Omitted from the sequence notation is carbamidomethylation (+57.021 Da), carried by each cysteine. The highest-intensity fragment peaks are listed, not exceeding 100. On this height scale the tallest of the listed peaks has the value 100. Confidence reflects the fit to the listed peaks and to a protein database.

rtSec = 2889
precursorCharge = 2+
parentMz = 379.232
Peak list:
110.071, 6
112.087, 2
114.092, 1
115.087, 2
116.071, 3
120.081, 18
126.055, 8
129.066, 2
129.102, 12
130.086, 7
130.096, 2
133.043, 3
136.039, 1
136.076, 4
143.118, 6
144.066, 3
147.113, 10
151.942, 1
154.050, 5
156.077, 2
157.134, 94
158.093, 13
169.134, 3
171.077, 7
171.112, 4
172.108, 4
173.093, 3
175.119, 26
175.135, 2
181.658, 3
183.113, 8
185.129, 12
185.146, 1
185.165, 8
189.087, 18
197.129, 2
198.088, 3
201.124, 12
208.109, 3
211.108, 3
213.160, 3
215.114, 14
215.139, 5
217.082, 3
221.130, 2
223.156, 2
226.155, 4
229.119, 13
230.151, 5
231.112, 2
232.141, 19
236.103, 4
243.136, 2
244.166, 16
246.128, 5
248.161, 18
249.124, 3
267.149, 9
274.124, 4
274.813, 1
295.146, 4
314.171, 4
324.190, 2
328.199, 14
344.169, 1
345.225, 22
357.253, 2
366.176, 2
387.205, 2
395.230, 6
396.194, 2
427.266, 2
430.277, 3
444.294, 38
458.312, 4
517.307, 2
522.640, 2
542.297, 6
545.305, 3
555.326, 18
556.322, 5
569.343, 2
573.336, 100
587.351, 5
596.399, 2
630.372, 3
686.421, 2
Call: ALEVLGR
Certainty: likely
Other candidates: AIEVIGR - long shot
The sequence fits with Ile and with Leu.
Measured neutral mass: 756.449 Da
Fragment annotation, taking the likeliest candidate: 112.087 (imm. R-NH3), 143.118 (internal-LG-CO), 157.134 (a2), 158.093 (y1-NH3), 171.112 (internal-LG), 175.119 (y1), 185.129 (b2), 185.165 (internal-VL-CO), 201.124 (internal-EV-CO), 211.108 (internal-EV-H2O), 213.160 (internal-VL), 215.114 (y2-NH3), 215.139 (internal-LE-CO), 229.119 (internal-EV), 232.141 (y2), 243.136 (internal-LE), 314.171 (b3), 328.199 (y3-NH3), 345.225 (y3), 395.230 (b4-H2O), 427.266 (y4-NH3), 444.294 (y4), 555.326 (y5-H2O), 573.336 (y5), 686.421 (y6)

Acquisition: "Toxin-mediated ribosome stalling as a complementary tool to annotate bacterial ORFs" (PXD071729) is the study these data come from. Sample species: Mycobacterium tuberculosis H37Rv. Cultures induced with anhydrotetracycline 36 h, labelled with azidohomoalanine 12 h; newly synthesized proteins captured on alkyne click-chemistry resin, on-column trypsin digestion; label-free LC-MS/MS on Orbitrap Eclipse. Enzyme: trypsin. Data were collected on Orbitrap Eclipse.